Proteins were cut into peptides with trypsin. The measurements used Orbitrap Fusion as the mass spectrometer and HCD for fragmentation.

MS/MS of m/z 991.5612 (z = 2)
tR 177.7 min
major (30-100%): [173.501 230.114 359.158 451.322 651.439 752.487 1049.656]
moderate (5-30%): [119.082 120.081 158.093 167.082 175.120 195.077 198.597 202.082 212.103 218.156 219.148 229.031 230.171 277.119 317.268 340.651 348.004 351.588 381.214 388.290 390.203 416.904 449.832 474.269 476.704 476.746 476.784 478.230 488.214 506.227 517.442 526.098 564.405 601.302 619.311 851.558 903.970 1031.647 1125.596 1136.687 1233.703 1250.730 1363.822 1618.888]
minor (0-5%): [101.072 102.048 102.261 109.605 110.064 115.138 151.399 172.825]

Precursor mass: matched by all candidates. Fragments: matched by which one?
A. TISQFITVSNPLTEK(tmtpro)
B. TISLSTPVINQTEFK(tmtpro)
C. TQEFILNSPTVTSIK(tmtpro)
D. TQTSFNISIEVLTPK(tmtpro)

(C)

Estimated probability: 99%
Ion assignments: {"y1": 451.322, "y7": 1049.656, "b3": 359.158, "y4": 752.487, "b2": 230.114, "y3": 651.439, "b4": 506.227, "y2": 564.405, "y8": 1136.687, "int(EF)": 277.119, "y10": 1363.822, "y9": 1250.730, "a4": 478.230, "y5": 851.558, "b4-18": 488.214, "y7-18": 1031.647, "b5": 619.311, "immonium F": 120.081, "int(EFI)": 390.203, "b5-18": 601.302, "y9-17": 1233.703, "int(NS)": 202.082, "b2-18": 212.103, "immonium Q": 101.072}